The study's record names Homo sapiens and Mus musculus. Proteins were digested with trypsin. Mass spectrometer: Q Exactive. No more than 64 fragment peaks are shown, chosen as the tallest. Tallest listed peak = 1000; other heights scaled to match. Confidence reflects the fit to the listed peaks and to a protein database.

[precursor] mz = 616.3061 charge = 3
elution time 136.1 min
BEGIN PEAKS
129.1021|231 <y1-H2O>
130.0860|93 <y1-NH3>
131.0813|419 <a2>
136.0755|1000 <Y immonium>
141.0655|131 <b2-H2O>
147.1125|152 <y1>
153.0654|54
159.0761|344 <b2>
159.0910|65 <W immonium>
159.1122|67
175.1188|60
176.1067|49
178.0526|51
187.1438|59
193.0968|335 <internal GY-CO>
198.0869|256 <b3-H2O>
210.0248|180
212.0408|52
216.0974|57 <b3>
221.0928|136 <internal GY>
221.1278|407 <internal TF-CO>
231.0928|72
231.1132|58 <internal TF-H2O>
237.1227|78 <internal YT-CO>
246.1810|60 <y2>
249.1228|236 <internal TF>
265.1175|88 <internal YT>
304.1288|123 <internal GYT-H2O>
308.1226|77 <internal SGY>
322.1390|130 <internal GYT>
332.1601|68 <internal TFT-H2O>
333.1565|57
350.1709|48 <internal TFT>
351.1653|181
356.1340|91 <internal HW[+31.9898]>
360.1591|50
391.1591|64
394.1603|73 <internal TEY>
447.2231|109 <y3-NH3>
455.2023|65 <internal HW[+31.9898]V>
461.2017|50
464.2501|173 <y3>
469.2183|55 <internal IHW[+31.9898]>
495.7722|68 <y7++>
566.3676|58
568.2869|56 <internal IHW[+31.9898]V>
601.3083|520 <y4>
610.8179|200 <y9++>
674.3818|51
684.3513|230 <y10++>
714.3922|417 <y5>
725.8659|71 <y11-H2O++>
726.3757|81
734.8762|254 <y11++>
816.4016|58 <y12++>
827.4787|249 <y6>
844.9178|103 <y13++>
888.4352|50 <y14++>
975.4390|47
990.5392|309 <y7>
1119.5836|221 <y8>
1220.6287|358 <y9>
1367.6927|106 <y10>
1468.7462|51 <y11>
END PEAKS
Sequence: ASGYTFTEYIIHW[+31.9898]VK
Certainty: strong
Other possibilities: none close
Elemental formula: C88H123N19O25 | Error: +1.5 ppm | Matched intensity: 87% | Observed mass: 1845.896 Da | Stretches of unproven order: none